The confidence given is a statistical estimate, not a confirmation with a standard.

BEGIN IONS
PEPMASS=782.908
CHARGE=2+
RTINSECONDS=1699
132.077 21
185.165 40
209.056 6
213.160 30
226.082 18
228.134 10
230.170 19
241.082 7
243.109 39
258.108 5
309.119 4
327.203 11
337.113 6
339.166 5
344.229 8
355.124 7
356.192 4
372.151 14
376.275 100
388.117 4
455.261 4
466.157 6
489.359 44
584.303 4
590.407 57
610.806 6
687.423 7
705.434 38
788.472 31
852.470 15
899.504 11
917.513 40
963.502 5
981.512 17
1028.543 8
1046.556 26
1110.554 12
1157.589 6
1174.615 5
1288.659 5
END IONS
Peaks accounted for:
  185.165 a2
  213.160 b2
  228.134 int LN
  230.170 intact tag
  243.109 int NQ
  258.108 int QE
  327.203 b3
  356.192 int LNQ
  372.151 int NQE
  376.275 y1
  455.261 b4
  489.359 y2
  584.303 b5
  590.407 y3
  610.806 y8-H2O 2+
  687.423 y4-H2O
  705.434 y4
  788.472 y5-CH4SO
  852.470 y5
  917.513 y6-CH4SO
  963.502 y6-H2O
  981.512 y6
  1046.556 y7-CH4SO
  1110.554 y7
  1174.615 y8-CH4SO
  1288.659 y9-CH4SO
Candidate sequences:
- VLNQEEM[Oxidation]DTIK[TMT6plex] (prob. 0.99)
Monoisotopic mass: 1563.8017 Da | Protein's organism: Rattus norvegicus | Precursor neutral mass: 1563.801 Da | Stretches of unproven order: V1-L2

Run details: Sample species: Rattus norvegicus. Proteins were subjected to digestion with trypsin. The measurements used Q Exactive as the mass spectrometer and HCD for fragmentation.